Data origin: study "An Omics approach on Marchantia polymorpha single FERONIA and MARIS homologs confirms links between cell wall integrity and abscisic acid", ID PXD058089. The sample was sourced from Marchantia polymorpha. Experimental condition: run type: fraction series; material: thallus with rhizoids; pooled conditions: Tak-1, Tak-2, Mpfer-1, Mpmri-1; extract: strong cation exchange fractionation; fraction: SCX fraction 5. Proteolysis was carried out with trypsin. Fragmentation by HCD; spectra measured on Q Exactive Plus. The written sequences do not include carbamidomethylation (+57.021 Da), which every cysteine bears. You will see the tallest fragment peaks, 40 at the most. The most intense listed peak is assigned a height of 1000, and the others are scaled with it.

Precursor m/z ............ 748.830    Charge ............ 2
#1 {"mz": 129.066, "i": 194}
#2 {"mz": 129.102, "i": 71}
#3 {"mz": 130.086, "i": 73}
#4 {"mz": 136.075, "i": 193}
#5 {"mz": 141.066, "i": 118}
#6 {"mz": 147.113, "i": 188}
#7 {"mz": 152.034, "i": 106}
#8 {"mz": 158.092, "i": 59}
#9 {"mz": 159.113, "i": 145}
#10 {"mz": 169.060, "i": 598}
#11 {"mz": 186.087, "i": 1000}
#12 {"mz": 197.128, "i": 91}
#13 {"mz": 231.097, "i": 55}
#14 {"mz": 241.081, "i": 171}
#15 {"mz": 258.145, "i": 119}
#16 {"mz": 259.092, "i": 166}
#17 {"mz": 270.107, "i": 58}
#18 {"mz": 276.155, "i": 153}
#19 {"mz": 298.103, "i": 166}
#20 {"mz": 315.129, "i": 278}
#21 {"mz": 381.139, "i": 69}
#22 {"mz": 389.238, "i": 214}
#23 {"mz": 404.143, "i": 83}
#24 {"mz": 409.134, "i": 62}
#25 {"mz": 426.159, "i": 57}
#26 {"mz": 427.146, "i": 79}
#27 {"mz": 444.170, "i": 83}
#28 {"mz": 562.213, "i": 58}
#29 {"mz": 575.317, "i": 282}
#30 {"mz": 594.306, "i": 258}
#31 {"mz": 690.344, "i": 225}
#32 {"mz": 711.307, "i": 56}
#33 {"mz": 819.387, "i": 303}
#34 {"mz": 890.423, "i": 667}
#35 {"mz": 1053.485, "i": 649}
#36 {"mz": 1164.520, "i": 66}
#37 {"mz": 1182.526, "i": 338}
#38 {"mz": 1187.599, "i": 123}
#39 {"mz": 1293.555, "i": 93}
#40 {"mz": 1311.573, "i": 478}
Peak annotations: y1 +K at 147.113, y2 +E at 276.155, y3 +L at 389.238, y4 +W at 575.317, y5 +D at 690.344, y6 +E at 819.387, y7 +A at 890.423, y8 +Y at 1053.485, y9 +E at 1182.526, y10 +E at 1311.573, b2 +GQ at 186.087, b3 +E at 315.129, b4 +E at 444.170, y1-H2O at 129.102, y1-NH3 at 130.086, y2-H2O at 258.145, y9-H2O at 1164.520, y10-H2O at 1293.555, y11-H2O^2 at 711.307, b2-NH3 at 169.060, b3-NH3 at 298.103, b4-H2O at 426.159, b4-NH3 at 427.146, a2 at 158.092, internal-EE-CO at 231.097, internal-EE-H2O at 241.081, internal-EE at 259.092, immonium Y at 136.075
Leading candidate: GQEEYAEDWLEK [99%]
Calculated mass: 1495.6467 Da
Share of listed intensity explained: 83%
Cleavages seen: 10 of 11
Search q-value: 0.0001
Taxon: Marchantia polymorpha